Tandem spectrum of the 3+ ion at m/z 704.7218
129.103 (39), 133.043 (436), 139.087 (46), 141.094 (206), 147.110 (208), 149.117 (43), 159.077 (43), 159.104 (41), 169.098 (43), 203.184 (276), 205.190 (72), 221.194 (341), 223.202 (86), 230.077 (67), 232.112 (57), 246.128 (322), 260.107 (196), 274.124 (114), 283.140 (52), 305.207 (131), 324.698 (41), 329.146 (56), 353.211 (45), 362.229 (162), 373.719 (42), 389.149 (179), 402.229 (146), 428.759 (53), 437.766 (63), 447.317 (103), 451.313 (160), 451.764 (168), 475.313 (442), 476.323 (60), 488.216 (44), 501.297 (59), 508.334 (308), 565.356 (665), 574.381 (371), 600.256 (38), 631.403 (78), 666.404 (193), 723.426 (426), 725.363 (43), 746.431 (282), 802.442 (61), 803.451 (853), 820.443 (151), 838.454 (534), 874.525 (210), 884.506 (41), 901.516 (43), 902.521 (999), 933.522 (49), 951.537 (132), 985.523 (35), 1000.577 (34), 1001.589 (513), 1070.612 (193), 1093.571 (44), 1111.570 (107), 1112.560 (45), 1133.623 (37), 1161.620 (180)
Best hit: [+304.2054]-GIVGDGVVC[+57.0215]IDGTGGK[+304.2054] - 0.99
Chemical formula: C76[13C]14H154N24[15N]2O29S
Theoretical neutral mass: 2111.1506 Da
Error: -3.3 ppm
Bonds covered: 15 of 15
Measured neutral mass: 2111.144 Da
Termini: one end was not made by the enzyme
Peak identities: b(7) (902.521), b(6) (803.451), y(3) (565.356), y(6) (838.454), b(8) (1001.589), b(2) (475.313), imm C(cam) (133.043), y(5) (723.426), b(3) (574.381), y(2) (508.334), b(5) (746.431), a(7) (874.525), internal VC[+57.0215] (260.107), y(4) (666.404), b(9) (1161.620), internal C[+57.0215]ID (389.149), b(1) (362.229), y(1) (451.313), y(6)-H2O (820.443), y(7) (951.537), y(8) (1111.570), a(2) (447.317), b(4) (631.403), internal GDG (230.077), internal VC[+57.0215]-CO (232.112), internal VGDG (329.146), y(7)-H2O (933.522), y(5)-H2O 2+ (353.211), internal VC[+57.0215]ID (488.216), internal GT (159.077), b(7)-H2O (884.506), y(4)-H2O 2+ (324.698), a(9) (1133.623)

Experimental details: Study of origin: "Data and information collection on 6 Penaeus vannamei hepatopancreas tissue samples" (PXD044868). Organism(s): Penaeus vannamei. Experimental condition: material: hepatopancreas; treatment: white spot syndrome virus infection; time: 12 h post infection. The protein sample was treated with trypsin for digestion. Acquisition was done on Q Exactive HF.